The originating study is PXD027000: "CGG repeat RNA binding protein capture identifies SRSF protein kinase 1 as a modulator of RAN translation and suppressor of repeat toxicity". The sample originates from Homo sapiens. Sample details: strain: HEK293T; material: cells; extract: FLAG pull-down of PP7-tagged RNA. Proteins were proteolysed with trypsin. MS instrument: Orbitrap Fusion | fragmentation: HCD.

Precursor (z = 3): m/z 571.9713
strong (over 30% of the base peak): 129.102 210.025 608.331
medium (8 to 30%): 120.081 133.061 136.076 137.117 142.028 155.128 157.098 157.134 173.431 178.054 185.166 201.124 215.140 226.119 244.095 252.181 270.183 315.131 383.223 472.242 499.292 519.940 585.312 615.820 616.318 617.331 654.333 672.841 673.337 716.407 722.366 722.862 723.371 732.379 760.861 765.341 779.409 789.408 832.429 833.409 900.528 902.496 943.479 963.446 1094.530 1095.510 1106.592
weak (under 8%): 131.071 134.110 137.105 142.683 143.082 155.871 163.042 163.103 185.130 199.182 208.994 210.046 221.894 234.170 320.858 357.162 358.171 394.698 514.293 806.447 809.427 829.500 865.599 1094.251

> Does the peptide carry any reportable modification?
Yes, it has a heavy SILAC label on K6 and a heavy SILAC label on K15.

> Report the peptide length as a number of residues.
15 residues long.

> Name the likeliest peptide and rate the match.
GVIVDK[+8.0142]DFSHPQMPK[+8.0142] (confidence 99%)

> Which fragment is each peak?
  120.081 Imm-F
  129.102 a2
  137.117 y1-H2O
  155.128 y1
  157.098 b2
  234.170 y2-H2O
  252.181 y2
  270.183 b3
  357.162 int PQM
  383.223 y3
  519.940 y13^3
  608.331 y5
  615.820 y10^2
  673.337 y11^2
  722.862 y12^2
  779.409 y13^2
  832.429 y7
  1094.530 y9
  1106.592 b10